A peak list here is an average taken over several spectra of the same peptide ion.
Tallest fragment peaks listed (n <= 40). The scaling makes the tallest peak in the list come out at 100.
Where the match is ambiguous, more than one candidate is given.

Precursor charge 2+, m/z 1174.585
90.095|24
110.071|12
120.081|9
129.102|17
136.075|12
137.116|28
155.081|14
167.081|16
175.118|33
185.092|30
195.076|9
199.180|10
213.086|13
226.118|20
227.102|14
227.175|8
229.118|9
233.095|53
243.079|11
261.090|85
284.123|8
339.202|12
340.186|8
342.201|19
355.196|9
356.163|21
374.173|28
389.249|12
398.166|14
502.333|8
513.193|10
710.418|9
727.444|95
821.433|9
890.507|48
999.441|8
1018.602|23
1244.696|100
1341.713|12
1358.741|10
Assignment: EMLLDAM[Carbamidomethyl]ENPEKYPQLTIR (confidence 90%)
Modifications: carbamidomethylation on M7; Elemental formula: C102H166N26O33S2; Calculated monoisotopic mass: 2347.1552 Da; Share of listed intensity explained: 74%; Bonds covered: 10 of 18; Order taken from the database: E1-M2, L4-E8, P10-E11, P14-Q15, T17-I18
Identified fragments:
imm(Y) 136.075
y1 175.118
internal LL-CO 199.180
internal PQ 226.118
internal PE 227.102
internal LL 227.175
internal LD 229.118
a2 233.095
b2-H2O 243.079
b2 261.090
internal PQL 339.202
internal LLD 342.201
internal PEK 355.196
b3-H2O 356.163
b3 374.173
y3 389.249
y4 502.333
y6-NH3 710.418
y6 727.444
y7 890.507
y8 1018.602
y10 1244.696
y11-NH3 1341.713
y11 1358.741

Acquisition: Source species: Escherichia coli. The method of fragmentation was HCD.